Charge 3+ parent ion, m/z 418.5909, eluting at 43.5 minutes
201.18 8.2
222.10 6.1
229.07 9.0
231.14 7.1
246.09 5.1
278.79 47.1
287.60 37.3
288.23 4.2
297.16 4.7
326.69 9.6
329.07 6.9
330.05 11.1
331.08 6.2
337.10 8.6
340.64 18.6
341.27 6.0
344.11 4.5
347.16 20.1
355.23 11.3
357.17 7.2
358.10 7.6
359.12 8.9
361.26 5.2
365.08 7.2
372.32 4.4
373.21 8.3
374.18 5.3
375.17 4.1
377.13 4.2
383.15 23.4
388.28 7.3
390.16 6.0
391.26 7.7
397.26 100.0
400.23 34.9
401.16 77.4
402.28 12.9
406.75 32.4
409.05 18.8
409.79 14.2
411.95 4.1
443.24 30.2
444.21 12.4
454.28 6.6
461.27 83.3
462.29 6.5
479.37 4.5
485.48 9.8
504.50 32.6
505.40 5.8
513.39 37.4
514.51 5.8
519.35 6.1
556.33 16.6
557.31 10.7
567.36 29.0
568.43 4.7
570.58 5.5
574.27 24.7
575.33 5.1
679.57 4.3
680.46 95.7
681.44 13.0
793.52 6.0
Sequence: DLKPLILNTAR
Reliability: 99%
Lower-ranked matches: nothing close
Modified residues: none | Theoretical neutral mass: 1252.7503 Da | Backbone bonds with an ion: 8 of 10 | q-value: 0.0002
Labelled peaks: 201.18 is a2, 229.07 is b2, 231.14 is y4^2, 246.09 is y2, 287.60 is y5^2, 340.64 is b6^2, 347.16 is y3, 357.17 is b3, 397.26 is b7^2, 401.16 is y7^2, 443.24 is y4-H2O, 461.27 is y4, 462.29 is y4 iso1, 513.39 is y9^2, 556.33 is y5-H2O, 567.36 is b5, 568.43 is b5 iso1, 574.27 is y5, 575.33 is y5 iso1, 680.46 is b6, 681.44 is b6 iso1, 793.52 is b7

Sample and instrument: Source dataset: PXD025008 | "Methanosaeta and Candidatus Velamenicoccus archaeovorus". Conditions of this sample: run type: fraction series; organism: Methanosaeta and Candidatus Velamenicoccus archaeovorus (enrichment culture); material: cells; medium: methanogenic medium with limonene as carbon source; extract: 10 000 S pellet (10kS cells); fraction: gel slice 01. The proteins underwent trypsin digestion. Instrument used: LTQ Orbitrap Velos. Fragmentation used: CID. Fragment m/z values are accurate only to about 0.5.